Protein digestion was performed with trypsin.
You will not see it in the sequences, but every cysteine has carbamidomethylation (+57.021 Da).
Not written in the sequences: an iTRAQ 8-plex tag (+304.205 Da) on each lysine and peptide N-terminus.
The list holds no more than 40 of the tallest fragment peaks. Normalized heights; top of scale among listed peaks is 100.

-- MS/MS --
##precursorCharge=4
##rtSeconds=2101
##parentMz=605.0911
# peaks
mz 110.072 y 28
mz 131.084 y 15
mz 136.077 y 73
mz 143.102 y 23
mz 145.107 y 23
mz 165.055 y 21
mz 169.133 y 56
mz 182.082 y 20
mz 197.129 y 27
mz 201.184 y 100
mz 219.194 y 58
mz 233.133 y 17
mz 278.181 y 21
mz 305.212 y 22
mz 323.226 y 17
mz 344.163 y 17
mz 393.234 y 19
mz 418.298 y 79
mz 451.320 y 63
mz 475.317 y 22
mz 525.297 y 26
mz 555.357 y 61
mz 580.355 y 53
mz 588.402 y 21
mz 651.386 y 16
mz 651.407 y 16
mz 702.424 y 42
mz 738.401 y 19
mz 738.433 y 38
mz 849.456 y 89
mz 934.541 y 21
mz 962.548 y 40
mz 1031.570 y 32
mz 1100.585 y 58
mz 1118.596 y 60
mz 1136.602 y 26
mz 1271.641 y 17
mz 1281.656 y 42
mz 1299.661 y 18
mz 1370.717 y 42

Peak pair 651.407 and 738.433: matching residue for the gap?
A difference of 87.026 is observed; it matches serine (S), residue mass 87.032.

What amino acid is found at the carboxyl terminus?
Lysine, symbol K.

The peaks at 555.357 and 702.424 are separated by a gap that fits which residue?
The gap equals 147.067 and corresponds to phenylalanine (F), which has a residue mass of 147.068.

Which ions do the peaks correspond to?
| m/z | ion |
|---|---|
| 451.32 | y1 |
| 580.36 | y2 |
| 651.41 | y3 |
| 738.43 | y4 |
| 418.30 | b1 |
| 555.36 | b2 |
| 278.18 | b2^2 |
| 702.42 | b3 |
| 849.46 | b4 |
| 962.55 | b5 |
| 525.30 | b6^2 |
| 1136.60 | b7 |
| 1299.66 | b8 |
| 1370.72 | b9 |
| 1031.57 | b6-H2O |
| 1118.60 | b7-H2O |
| 1281.66 | b8-H2O |
| 169.13 | int(PV-CO) |
| 197.13 | int(PV) |
| 110.07 | immonium H |
| 136.08 | immonium Y |
| 305.21 | tag ion |

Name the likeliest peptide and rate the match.
IHFM[+15.9949]LSSYAPVISAEK, almost certain

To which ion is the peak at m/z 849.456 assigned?
Ion b4 is the peak at m/z 849.456: the first 4 residues (IHFM), charge 1+.

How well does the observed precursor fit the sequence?
A theoretical m/z of 605.0894 puts the error at +2.8 ppm.